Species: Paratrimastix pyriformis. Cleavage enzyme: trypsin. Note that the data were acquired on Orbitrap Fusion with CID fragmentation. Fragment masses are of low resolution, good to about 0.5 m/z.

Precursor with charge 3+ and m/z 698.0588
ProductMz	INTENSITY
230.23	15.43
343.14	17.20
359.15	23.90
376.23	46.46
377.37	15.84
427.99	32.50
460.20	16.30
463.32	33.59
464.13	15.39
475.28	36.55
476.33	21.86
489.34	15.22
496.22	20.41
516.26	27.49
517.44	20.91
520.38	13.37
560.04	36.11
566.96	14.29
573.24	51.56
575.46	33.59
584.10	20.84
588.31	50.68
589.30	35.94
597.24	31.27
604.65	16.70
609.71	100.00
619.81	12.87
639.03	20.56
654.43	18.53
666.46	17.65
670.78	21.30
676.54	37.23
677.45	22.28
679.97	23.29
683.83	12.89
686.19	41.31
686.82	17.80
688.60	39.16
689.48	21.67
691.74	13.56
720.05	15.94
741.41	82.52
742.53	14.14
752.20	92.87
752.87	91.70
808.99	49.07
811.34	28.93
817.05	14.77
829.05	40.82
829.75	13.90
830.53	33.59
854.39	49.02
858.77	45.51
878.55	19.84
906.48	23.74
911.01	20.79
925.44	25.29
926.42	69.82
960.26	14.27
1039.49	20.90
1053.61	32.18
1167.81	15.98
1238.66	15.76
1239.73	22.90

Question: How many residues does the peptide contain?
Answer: 17 residues in total.

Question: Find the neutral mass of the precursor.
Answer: By the relation M = (m/z − 1.00728) × 3, M is 2091.155 Da.

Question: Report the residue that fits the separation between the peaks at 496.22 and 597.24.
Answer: That is a gap of 101.02, so it matches threonine (T) (residue mass 101.05).

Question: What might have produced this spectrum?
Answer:
* (+229.16)-TEIPALAQLDLTTHSPR: near certain, 99%

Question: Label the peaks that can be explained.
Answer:
359.15,y3
460.20,b2
496.22,y4
520.38,y9^2
573.24,b3
584.10,b9^2 or y10^2
588.31,y16^3
597.24,y5
619.81,y11^2
676.54,y12^2
741.41,b5
742.53,b5 iso1
811.34,y7
817.05,y15^2
854.39,b6
911.01,b15^2
925.44,b7
926.42,y8
1039.49,y9
1053.61,b8
1238.66,y11

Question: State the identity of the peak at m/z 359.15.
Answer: That's y3 at m/z 359.15, in other words the last 3 residues (SPR), charge 1+.

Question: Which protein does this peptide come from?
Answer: non-specific serine/threonine protein kinase (PAPYR_2438, A0ABQ8US70), residues 127 to 143.

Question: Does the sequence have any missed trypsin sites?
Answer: Missed cleavages: none.

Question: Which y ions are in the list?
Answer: y3, y4, y5, y7, y8, y9, y11, y12, y15 and y16.